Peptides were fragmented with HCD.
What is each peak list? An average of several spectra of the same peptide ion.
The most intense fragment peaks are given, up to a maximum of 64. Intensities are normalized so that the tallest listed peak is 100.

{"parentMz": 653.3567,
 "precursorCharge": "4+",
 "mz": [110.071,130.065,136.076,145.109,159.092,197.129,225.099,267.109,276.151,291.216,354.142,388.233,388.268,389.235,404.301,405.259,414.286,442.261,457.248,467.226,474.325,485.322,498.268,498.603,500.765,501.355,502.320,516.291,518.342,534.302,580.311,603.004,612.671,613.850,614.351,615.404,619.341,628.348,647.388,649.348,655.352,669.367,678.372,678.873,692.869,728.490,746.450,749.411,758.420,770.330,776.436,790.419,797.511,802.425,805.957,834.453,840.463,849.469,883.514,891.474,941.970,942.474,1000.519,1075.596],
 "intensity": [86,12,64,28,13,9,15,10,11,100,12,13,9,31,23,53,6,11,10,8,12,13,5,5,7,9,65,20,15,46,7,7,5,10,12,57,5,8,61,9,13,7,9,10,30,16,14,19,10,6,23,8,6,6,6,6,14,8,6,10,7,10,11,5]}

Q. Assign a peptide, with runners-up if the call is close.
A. [iTRAQ4plex]-MLILLSTDSHELLSHELENK[iTRAQ4plex]
Posterior probability: 99%

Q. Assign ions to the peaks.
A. 110.071 imm. H; 145.109 tag ion; 225.099 internal SH; 267.109 internal HE; 276.151 b1; 291.216 y1; 354.142 internal SHE; 388.233 y2-NH3; 389.235 b2; 405.259 y2; 457.248 y6++; 467.226 internal SHEL; 474.325 a3; 498.268 y11+++; 498.603 y11+++ M+1; 500.765 y7++; 502.320 b3; 516.291 y3-H2O; 534.302 y3; 613.850 y9++; 614.351 y9++ M+1; 615.404 b4; 619.341 b10-H2O++; 628.348 b10++; 647.388 y4; 655.352 b16+++; 669.367 y10-H2O++; 678.372 y10++; 678.873 y10++ M+1; 692.869 b11++; 728.490 b5; 749.411 b12++; 758.420 y5-H2O; 776.436 y5; 790.419 y12++; 797.511 b6-H2O; 805.957 b13++; 840.463 b14-H2O++; 849.469 b14++; 941.970 y15++; 942.474 y15++ M+1; 1000.519 y7

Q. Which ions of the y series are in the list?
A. y1, y2, y3, y4, y5, y6, y7, y9, y10, y11, y12 and y15.

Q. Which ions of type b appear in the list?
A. b1, b2, b3, b4, b5, b10, b11, b12, b13, b14 and b16.

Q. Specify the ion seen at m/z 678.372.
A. The peak at m/z 678.372 is y10++: the last 10 residues (ELLSHELENK), charge 2+.